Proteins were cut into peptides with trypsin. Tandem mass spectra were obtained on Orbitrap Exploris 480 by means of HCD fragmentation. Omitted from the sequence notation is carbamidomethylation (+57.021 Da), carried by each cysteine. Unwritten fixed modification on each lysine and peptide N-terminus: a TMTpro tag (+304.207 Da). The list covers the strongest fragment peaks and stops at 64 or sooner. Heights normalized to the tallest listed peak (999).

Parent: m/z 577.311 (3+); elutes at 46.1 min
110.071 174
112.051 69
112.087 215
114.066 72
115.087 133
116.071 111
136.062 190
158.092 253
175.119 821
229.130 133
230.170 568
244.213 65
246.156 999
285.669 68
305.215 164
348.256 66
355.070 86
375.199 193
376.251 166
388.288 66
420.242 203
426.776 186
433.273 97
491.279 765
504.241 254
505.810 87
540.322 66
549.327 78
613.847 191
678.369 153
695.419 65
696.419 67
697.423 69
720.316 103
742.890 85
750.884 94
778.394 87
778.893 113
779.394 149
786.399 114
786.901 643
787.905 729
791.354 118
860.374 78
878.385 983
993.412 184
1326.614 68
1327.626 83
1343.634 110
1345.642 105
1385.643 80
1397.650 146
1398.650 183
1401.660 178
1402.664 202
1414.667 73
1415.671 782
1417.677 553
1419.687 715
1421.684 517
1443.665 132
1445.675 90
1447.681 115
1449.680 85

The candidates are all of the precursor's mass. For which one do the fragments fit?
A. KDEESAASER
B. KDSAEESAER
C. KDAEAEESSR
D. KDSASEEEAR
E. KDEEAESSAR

Option: D; peptide: KDSASEEEAR. Tally of matched b and y ions: 5 for A, 10 for B, 5 for C, 14 for D and 7 for E.

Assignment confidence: very strong, 99%
Ions assigned:
immonium R-NH3 112.087
y1-NH3 158.092
y1 175.119
y2-NH3 229.130
y2 246.156
tag ion 305.215
y3 375.199
b2²⁺ 426.776
y4 504.241
b4²⁺ 505.810
b5-H2O²⁺ 540.322
b5²⁺ 549.327
b6²⁺ 613.847
b7²⁺ 678.369
y6 720.316
b8²⁺ 742.890
y7 791.354
y8-H2O 860.374
y8 878.385
y9 993.412